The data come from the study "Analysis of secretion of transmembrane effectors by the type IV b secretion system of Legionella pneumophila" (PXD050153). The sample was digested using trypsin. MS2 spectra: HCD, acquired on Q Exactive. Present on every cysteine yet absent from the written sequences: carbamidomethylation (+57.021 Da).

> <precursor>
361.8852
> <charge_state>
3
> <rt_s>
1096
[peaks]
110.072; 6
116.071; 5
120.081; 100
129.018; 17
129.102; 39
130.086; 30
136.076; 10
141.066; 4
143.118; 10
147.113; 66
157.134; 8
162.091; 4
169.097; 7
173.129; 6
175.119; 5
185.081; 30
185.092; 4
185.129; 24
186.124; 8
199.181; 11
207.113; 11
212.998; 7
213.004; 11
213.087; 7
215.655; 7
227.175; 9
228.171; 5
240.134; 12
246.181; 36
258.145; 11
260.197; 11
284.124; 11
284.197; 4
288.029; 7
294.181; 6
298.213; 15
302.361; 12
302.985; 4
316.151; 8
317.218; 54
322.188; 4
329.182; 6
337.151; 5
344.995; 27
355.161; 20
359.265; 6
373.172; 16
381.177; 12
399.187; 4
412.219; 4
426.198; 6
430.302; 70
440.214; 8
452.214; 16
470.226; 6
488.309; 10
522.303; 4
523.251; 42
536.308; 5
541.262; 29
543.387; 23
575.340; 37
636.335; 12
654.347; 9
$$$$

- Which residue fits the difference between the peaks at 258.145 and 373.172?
  With a residue mass of 115.027, aspartate (D) matches the gap of 115.027.

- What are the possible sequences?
  EKDPAIIAVK - 99%

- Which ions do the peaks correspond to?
  129.102  y1-H2O
130.086  y1-NH3
147.113  y1
157.134  internal AI-CO
169.097  internal PA
185.092  internal DP-CO
185.129  internal AI
199.181  internal II-CO
213.087  internal DP
215.655  y4 2+
227.175  internal II
228.171  y2-H2O
240.134  b2-H2O
246.181  y2
258.145  b2
284.124  internal DPA
284.197  internal IAV
298.213  internal AII
317.218  y3
355.161  b3-H2O
373.172  b3
412.219  internal KDPA
430.302  y4
452.214  b4-H2O
470.226  b4
523.251  b5-H2O
541.262  b5
543.387  y5
636.335  b6-H2O
654.347  b6